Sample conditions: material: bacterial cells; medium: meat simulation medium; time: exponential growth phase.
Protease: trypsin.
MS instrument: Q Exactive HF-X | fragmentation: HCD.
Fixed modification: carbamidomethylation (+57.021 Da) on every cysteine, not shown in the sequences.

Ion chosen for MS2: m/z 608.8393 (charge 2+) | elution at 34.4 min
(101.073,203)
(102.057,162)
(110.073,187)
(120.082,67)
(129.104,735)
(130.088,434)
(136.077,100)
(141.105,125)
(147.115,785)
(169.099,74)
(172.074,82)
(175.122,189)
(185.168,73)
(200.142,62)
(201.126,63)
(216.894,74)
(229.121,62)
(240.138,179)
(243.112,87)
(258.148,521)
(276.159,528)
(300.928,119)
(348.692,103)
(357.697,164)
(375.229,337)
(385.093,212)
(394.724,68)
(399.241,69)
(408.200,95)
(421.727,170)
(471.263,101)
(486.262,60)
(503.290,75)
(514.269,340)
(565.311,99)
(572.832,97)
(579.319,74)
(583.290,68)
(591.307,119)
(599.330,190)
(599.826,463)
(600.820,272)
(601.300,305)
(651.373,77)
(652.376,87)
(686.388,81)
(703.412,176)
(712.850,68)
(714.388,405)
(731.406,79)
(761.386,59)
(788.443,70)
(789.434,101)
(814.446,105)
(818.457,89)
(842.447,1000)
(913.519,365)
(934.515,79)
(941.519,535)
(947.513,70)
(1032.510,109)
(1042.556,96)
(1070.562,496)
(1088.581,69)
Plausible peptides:
  RLEDSLQVEK, probability 0.99
Formula: C51H89N15O19 | Theoretical neutral mass: 1215.6459 Da | Explained intensity: 67% | Bonds covered: 7 of 9 | Source protein: Chromosome partition protein Smc (smc, A0AAW9JV18) | Protein positions: 836-845 | Neutral mass: 1215.664 Da
Ions assigned: 101.073 imm(Q), 102.057 imm(E), 129.104 y1-H2O, 130.088 y1-NH3, 147.115 y1, 201.126 internal SL, 229.121 internal VE, 258.148 y2-H2O, 276.159 y2, 348.692 b6-H2O 2+, 357.697 b6 2+, 375.229 y3, 399.241 b3, 421.727 b7 2+, 471.263 b8 2+, 486.262 y4-NH3, 503.290 y4, 514.269 b4, 583.290 b5-H2O, 601.300 b5, 686.388 y6-NH3, 703.412 y6, 714.388 b6, 842.447 b7, 913.519 a8, 941.519 b8, 1042.556 y9-H2O, 1070.562 b9